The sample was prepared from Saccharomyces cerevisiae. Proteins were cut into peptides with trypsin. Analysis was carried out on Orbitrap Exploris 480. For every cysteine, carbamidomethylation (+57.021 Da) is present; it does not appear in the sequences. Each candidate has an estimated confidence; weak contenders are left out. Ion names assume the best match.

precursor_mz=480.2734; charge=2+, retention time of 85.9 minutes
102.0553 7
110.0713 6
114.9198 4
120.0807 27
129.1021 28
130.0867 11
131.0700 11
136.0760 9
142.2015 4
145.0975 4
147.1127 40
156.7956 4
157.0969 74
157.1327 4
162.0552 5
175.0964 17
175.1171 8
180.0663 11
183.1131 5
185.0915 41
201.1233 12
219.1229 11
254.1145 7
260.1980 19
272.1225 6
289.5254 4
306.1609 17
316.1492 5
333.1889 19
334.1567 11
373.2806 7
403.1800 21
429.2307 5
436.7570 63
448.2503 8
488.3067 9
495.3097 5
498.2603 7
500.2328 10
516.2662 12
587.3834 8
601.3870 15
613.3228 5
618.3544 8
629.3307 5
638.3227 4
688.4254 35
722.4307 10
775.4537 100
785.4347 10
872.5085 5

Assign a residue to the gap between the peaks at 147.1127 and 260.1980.
With a residue mass of 113.0841, leucine or isoleucine (L/I) matches the gap of 113.0853.

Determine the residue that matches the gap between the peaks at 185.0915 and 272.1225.
For a gap of 87.0310, the match is serine (S), with residue mass 87.0320.

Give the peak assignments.
y(1) = 147.1127; y(2) = 260.1980; y(3) = 373.2806; y(4) = 488.3067; y(5) = 601.3870; y(6) = 688.4254; y(7) = 775.4537; y(8) = 872.5085; y(8)++ = 436.7570; b(2) = 185.0915; b(3) = 272.1225; y(1)-H2O = 129.1021; y(1)-NH3 = 130.0867; b(3)-H2O = 254.1145; a(2) = 157.0969; internal-SL-H2O = 183.1131; internal-SL = 201.1233; internal-SLD = 316.1492; internal-SSLD = 403.1800; internal-SLDI = 429.2307; internal-PSSLD = 500.2328

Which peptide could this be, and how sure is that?
SPSSLDILK - near certain, 99%

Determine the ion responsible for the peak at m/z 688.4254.
The peak at m/z 688.4254 is the ion y(6), which here means the last 6 residues (SLDILK), charge 1+.